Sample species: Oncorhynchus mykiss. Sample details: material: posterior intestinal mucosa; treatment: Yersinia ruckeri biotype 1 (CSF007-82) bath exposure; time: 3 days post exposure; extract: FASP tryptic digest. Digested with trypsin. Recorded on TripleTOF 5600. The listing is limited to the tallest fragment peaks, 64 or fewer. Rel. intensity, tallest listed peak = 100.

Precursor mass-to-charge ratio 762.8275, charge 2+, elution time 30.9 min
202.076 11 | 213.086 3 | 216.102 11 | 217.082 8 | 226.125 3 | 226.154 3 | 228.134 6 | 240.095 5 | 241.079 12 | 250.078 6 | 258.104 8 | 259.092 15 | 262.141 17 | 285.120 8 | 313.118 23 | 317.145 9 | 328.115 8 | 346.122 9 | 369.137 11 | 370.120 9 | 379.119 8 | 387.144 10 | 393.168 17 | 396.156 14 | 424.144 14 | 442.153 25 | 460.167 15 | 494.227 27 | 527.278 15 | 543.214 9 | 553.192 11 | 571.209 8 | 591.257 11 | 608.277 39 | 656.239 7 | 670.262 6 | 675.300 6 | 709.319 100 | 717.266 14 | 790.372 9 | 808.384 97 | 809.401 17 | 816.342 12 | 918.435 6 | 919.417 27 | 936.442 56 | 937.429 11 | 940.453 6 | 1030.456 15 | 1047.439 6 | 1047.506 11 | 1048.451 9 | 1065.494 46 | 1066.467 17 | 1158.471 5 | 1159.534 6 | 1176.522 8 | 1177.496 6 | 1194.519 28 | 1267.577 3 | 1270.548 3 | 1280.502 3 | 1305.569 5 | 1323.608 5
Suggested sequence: GGSEEEQVTNTMDK
Est. probability: 0.99
PTMs: none
Formula: C59H97N17O28S
Calculated mass: 1523.6410 Da
Bond coverage: 8 of 13
Order taken from the database: G1-E4, T11-M12, D13-K14
Peak labels: 262.141 = y2; 494.227 = y4; 608.277 = y5; 709.319 = y6; 808.384 = y7; 936.442 = y8; 1065.494 = y9; 1194.519 = y10; 460.167 = b5; 717.266 = b7; 816.342 = b8; 790.372 = y7-H2O; 918.435 = y8-H2O; 919.417 = y8-NH3; 1048.451 = y9-NH3; 1176.522 = y10-H2O; 1177.496 = y10-NH3; 1305.569 = y11-H2O; 313.118 = b4-H2O; 442.153 = b5-H2O; 571.209 = b6-H2O; 217.082 = internal-SE; 228.134 = internal-QV; 241.079 = internal-EE-H2O; 259.092 = internal-EE; 317.145 = internal-TNT; 328.115 = internal-SEE-H2O; 346.122 = internal-SEE